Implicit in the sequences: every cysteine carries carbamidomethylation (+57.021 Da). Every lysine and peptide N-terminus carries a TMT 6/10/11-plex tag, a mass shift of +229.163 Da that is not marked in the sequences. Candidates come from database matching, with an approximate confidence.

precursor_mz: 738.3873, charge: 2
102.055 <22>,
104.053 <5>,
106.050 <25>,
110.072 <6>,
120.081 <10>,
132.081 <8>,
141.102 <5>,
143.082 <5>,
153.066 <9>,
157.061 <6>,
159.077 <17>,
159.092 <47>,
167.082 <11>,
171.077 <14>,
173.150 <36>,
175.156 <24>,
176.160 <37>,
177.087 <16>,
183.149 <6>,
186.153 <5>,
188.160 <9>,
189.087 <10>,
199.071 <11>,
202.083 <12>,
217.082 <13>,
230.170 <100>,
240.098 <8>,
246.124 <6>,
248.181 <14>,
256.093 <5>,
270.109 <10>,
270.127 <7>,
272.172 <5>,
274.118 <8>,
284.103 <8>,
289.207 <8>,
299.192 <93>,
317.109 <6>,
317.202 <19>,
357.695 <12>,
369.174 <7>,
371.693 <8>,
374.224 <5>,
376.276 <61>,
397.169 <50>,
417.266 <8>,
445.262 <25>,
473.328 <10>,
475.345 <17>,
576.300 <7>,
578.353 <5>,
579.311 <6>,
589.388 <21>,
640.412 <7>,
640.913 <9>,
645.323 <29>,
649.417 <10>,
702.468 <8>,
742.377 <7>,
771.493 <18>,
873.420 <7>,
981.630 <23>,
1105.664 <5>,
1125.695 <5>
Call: S(+79.97)PIS(+79.97)INVK
Posterior probability: 0.99
Modifications: phosphorylation on S1 and phosphorylation on S4
Precursor mass error: -0.2 ppm
Matched intensity: 30%
Cleavages seen: 5 of 7
Source protein: Cyclin-L1 (CCNL1, Q9UK58)
Protein's organism: Homo sapiens
Neutral mass: 1474.760 Da
Order not fixed by the main ion series: P2-S4
Annotated peaks: tag ion = 230.170, a1+ = 369.174, y1+ = 376.276, b1+ = 397.169, y2+ = 475.345, a3+ = 579.311, y3+ = 589.388, y4+ = 702.468, y5-H3PO4+ = 771.493, y7-H3PO4+ = 981.630

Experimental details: Sample organism: Homo sapiens. Mass spectrometer used: Q Exactive.